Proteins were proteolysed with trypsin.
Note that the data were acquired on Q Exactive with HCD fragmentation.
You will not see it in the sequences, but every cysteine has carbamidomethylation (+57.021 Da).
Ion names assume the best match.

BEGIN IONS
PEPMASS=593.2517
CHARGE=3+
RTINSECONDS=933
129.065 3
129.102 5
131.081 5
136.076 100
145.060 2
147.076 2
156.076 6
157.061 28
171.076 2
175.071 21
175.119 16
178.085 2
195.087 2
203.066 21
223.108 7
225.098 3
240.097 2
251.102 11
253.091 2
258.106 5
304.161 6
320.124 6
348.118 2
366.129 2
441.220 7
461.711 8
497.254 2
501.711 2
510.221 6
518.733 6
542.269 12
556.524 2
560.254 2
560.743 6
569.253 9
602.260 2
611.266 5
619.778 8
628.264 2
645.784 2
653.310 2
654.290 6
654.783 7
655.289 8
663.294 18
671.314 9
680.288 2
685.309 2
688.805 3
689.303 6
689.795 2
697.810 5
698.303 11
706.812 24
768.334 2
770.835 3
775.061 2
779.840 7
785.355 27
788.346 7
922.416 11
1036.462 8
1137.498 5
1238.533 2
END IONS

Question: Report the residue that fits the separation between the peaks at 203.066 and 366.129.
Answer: The gap amounts to 163.063; the matching residue is tyrosine (Y) at residue mass 163.063.

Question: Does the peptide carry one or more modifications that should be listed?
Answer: No.

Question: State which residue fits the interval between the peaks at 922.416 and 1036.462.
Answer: The two peaks differ by 114.046; this matches asparagine (N), residue mass 114.043.

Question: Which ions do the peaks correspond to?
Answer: y1 (175.119), y2 (304.161), y3 (441.220), y4 (542.269), y5 (671.314), y6 (785.355), y7 (922.416), y7^2+ (461.711), y8 (1036.462), y8^2+ (518.733), y9 (1137.498), y9^2+ (569.253), y10^2+ (619.778), y11^2+ (663.294), y12^2+ (706.812), y13^2+ (788.346), b2 (203.066), b3 (366.129), y5-H2O (653.310), y5-NH3 (654.290), y6-NH3 (768.334), y8-NH3^2+ (510.221), y9-H2O^2+ (560.254), y9-NH3^2+ (560.743), y10-NH3^2+ (611.266), y11-NH3^2+ (654.783), y12-H2O^2+ (697.810), y12-NH3^2+ (698.303), y13-NH3^2+ (779.840), b3-H2O (348.118), a2 (175.071), int YS-CO (223.108), int YS (251.102), imm(Y) (136.076), y11-NH3^2+ 13C (655.289)

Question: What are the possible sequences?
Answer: SDYSSTTNHNETHER
ID confidence: 0.99

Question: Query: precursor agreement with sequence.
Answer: The computed m/z is 593.2506; the error is therefore +1.9 ppm.

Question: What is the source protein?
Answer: (thale cress) hypothetical protein (AT9943_LOCUS12142, A0A7G2ETK4), residues 208 to 222; number of other genes with the same peptide: 1.